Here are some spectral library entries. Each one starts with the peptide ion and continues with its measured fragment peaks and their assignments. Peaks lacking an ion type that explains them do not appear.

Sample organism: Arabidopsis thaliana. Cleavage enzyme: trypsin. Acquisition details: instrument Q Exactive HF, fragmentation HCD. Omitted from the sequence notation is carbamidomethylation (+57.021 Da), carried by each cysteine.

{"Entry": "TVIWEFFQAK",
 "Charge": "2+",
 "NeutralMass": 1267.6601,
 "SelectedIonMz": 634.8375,
 "Mz": [101.071,120.081,129.102,130.086,147.113,159.091,173.129,200.137,201.123,218.150,272.174,276.132,300.171,314.207,316.128,328.196,329.183,346.208,423.201,463.196,493.280,640.348,751.376,769.388,955.469,1068.557],
 "abundance": [0.06,0.18,0.09,0.03,0.06,0.09,1.00,0.02,0.73,0.05,0.10,0.03,0.14,0.13,0.06,0.03,0.05,0.09,0.02,0.03,0.10,0.23,0.03,0.42,0.57,0.32],
 "assignment": ["immonium Q","immonium F","y1-H2O","y1-NH3","y1","immonium W","a2","y2-H2O","b2","y2","int IW-CO","int FQ","int IW","b3","int WE","y3-H2O","y3-NH3","y3","int FFQ","int WEF","y4","y5","y6-H2O","y6","y7","y8"]}
Match probability: 0.99

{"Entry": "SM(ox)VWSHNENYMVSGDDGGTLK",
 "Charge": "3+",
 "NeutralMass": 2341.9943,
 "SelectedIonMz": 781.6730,
 "Mz": [104.053,129.102,136.076,159.092,235.075,244.093,260.197,334.143,475.289,551.224,590.311,623.753,624.245,632.758,698.278,705.340,762.364,831.384,849.395,930.446,948.464,987.395,1079.506,1101.445,1264.509,1395.530],
 "abundance": [0.12,0.04,0.37,0.06,0.21,0.04,0.05,0.11,0.16,0.18,0.13,0.05,0.10,0.31,0.05,0.07,0.35,0.06,1.00,0.05,0.58,0.04,0.14,0.17,0.18,0.10],
 "assignment": ["immonium M","y1-H2O","immonium Y","immonium W","b2","int NE","y2","b3","y5","b9 2+","y6","b10-H2O 2+","b10-NH3 2+","b10 2+","b11 2+","y7","y8","y9-H2O","y9","y10-H2O","y10","b8","y11","b9","b10","b11"]}
Match probability: 0.99

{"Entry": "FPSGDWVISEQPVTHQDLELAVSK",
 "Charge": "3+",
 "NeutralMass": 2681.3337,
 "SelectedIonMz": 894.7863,
 "Mz": [120.081,129.103,147.113,216.135,217.134,234.145,245.128,332.162,333.213,357.140,404.250,504.207,517.333,543.221,570.305,620.829,642.290,690.288,718.891,774.414,789.358,845.763,846.097,874.473,889.116,890.956,902.437,947.504,997.033,1002.544,1090.064,1139.609,1176.089,1219.621,1240.656,1246.564,1436.761],
 "abundance": [0.49,0.26,0.28,0.19,0.60,1.00,0.44,0.20,0.42,0.50,0.23,0.48,0.22,0.18,0.26,0.25,0.26,0.24,0.50,0.33,0.43,0.55,0.98,0.26,0.30,0.60,0.35,0.63,0.30,0.23,0.24,0.26,0.25,0.43,0.28,0.23,0.35],
 "assignment": ["immonium F","y1-H2O","y1","y2-H2O","a2","y2","b2","b3","y3","int PSGD","y4","b5","y5","int PSGDW","y10 2+","y11 2+","int PSGDWV","b6","y13 2+","y14-NH3 2+","b7","y23 3+","y23 3+ iso1","y8","p-NH3 3+","y16 2+","b8","y17 2+","y18 2+","y9","y19 2+","y10","y21 2+","y22 2+","y11","b11","y13"]}
Match probability: 0.98